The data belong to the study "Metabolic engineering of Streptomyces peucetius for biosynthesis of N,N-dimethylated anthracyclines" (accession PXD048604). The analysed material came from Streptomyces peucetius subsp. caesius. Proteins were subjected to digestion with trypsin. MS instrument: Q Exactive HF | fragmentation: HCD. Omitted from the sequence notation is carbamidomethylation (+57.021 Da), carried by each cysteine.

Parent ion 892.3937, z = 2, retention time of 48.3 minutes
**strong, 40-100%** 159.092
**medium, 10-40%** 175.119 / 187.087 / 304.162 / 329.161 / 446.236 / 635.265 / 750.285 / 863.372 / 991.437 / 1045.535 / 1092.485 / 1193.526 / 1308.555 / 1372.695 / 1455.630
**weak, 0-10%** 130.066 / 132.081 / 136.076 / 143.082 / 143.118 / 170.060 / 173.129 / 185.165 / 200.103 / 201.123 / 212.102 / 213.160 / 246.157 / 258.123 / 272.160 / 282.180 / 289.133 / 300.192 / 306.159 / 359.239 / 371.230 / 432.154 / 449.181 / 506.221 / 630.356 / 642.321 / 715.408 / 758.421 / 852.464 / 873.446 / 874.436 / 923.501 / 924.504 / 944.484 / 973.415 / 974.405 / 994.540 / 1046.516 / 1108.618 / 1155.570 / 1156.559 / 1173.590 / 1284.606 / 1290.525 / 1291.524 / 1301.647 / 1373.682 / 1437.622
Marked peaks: imm. W (159.09); y2 (304.16); y11 (1308.56); y10 (1193.53); y12 (1455.63); b3 (329.16); y7 (863.37); y1 (175.12); y9 (1092.49); y5 (635.27); y6 (750.29); y8 (991.44); y4 (506.22); y8-NH3 (974.41); internal-AW (258.12); y11-NH3 (1291.52); internal-WFD (449.18); y8-H2O (973.42); b2 (143.08); y12-H2O (1437.62)
Shortlist:
* AAWFDTTQLDESDER | 99%
Elemental formula: C76H110N20O30 | Precursor mass error: +1.8 ppm | Share of listed intensity explained: 57% | Backbone bonds with an ion: 12 of 14 | From protein: DNA polymerase I (polA, A0ABY6I3S5) | Residues: 369-383
Probably mixed in: VLSLAQQTADQAIAEAR (2+, m/z 892.98): b2 (213.16); y2 (246.16); b3 (300.19); y4 (446.24); y6 (630.36); y7 (758.42); y8 (873.45); y9 (944.48); y10 (1045.54); y11 (1173.59); y12 (1301.65)